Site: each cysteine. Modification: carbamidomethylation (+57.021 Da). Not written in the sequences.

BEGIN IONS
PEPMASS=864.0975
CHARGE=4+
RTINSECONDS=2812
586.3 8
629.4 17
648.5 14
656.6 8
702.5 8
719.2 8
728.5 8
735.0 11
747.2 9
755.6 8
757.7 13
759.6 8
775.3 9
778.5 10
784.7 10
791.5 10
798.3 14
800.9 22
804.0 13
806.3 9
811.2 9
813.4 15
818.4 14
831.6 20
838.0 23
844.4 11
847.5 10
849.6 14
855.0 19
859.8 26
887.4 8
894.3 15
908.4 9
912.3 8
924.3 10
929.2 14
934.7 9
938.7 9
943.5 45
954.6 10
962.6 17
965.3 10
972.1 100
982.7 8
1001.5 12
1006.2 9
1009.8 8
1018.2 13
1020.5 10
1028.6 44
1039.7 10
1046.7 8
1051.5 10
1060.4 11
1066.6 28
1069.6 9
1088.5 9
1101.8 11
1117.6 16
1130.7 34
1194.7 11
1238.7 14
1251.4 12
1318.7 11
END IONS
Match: CVNGQCVCSEGFLGPDCGEVRCPNDCHNR [90%]
Modifications: only the fixed ones; Explained intensity: 35%; Backbone bonds with an ion: 10 of 28; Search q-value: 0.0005; Precursor neutral mass: 3452.361 Da; Order not shown by the fragments: C1-C6, S9-E10, P15-C22, P23-D25, C26-R29
Peak identities: y4 586.3, y7 912.3, y15^2+ 943.5, y16^2+ 972.1, y17^2+ 1028.6, y19^2+ 1130.7, y21^2+ 1238.7, y22^2+ 1318.7, b6 719.2, b7 818.4, b11 1251.4, parent-18^4+ 859.8

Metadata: Sample organism: Pogona vitticeps. Proteolysis: trypsin. The instrument in this experiment was Orbitrap Fusion Lumos. Low-resolution MS/MS; allow 0.5 m/z on fragment masses.